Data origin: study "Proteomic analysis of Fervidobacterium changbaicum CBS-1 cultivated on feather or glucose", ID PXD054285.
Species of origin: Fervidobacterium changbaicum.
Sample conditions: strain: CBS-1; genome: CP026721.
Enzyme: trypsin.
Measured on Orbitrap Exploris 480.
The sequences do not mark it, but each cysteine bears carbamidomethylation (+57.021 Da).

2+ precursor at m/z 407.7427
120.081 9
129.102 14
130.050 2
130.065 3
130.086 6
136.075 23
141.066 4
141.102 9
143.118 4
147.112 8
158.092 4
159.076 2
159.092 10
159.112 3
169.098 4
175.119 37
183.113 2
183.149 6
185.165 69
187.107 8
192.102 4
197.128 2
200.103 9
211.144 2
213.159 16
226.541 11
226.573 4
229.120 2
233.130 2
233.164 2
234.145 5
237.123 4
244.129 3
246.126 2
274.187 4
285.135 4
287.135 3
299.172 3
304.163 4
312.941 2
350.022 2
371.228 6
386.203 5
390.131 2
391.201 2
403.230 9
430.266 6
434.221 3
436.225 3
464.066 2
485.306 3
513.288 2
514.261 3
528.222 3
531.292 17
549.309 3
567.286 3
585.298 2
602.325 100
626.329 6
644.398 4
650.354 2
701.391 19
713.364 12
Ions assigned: 175.119 is y1 +R, 304.163 is y2 +E, 403.230 is y3 +V, 531.292 is y4 +Q, 602.325 is y5 +A, 701.391 is y6 +V, 213.159 is b2 +LV, 158.092 is y1-NH3, 287.135 is y2-NH3, 386.203 is y3-NH3, 514.261 is y4-NH3, 585.298 is y5-NH3, 185.165 is a2, 200.103 is int. AQ, 229.120 is int. VE, 299.172 is int. VAQ
Proposed sequence: LVAQVER
Certainty: 0.99
Mods: none; Monoisotopic mass: 813.4709 Da; Precursor error: -0.0 ppm; Backbone bonds with an ion: 6 of 6; Protein's organism: Fervidobacterium changbaicum; Measured neutral mass: 813.471 Da; Peptide ends: one end was not made by the enzyme; Order not fixed by the main ion series: none